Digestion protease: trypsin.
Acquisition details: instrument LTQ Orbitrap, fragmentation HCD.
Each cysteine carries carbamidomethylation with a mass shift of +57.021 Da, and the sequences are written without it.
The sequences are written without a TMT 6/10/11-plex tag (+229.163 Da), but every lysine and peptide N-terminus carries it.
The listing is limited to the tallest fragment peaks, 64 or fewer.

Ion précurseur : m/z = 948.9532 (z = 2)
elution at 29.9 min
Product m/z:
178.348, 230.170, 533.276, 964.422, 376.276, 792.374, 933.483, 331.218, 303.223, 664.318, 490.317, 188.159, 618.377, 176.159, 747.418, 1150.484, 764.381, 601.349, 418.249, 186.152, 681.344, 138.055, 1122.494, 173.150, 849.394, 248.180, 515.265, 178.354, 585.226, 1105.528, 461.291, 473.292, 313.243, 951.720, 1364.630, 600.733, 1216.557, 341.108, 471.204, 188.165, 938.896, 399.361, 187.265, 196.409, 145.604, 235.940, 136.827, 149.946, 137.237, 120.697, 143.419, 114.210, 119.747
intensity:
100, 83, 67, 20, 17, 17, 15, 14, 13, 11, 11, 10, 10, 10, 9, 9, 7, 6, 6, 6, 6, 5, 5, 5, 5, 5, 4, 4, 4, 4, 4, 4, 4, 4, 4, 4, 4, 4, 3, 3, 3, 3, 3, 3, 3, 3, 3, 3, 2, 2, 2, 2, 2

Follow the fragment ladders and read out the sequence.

Precursor record: m/z 948.9532 | charge 2+ | neutral mass 1895.892 Da.

From a start of water plus a proton (19.018), the y ions read from the C-terminal end:
y1 376.276: +357.258 = K(+229.16)
y2 490.317: +114.041 = N
y3 618.377: +128.060 = Q
y4 747.418: +129.041 = E
y ion 933.483: +186.065 = a gap that fits W, or A + D, or E + G (order open)
y ion 1105.528: +172.045 = a gap that fits D + G (order open)
y ion 1364.630: +259.102 = a gap that fits C(+57.02) + V, or M + Q (order open)
Intact peptide (MH+) less the final y ion: 532.27 = unidentified residues

b series read N-terminus first; origin at a proton (1.007):
b1 331.218: +330.211 = T with the terminal +229.16
b2 418.249: +87.031 = S
b3 533.276: +115.027 = D
b4 664.318: +131.042 = M
b5 792.374: +128.056 = Q
b6 849.394: +57.020 = G
b7 964.422: +115.028 = D
b ion 1150.484: +186.062 = a gap that fits W, or A + D, or E + G (order open)

Result: TSDMQGD<gap 186.062>EQNK, incomplete where a mass is shown.

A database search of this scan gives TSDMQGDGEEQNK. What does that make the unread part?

186.062 Da is GE, whose residues add up to 186.064.
Whole peptide: calculated 1895.894 Da, measured 1895.892.

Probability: 99%
Annotated peaks:
- 230.170: tag ion
- 303.223: a1
- 331.218: b1
- 376.276: y1
- 418.249: b2
- 473.292: y2-NH3
- 490.317: y2
- 515.265: b3-H2O
- 533.276: b3
- 601.349: y3-NH3
- 618.377: y3
- 664.318: b4
- 747.418: y4
- 764.381: a5
- 792.374: b5
- 849.394: b6
- 933.483: y6
- 964.422: b7
- 1105.528: y8
- 1122.494: a9
- 1150.484: b9
- 1216.557: y9-NH3
- 1364.630: y10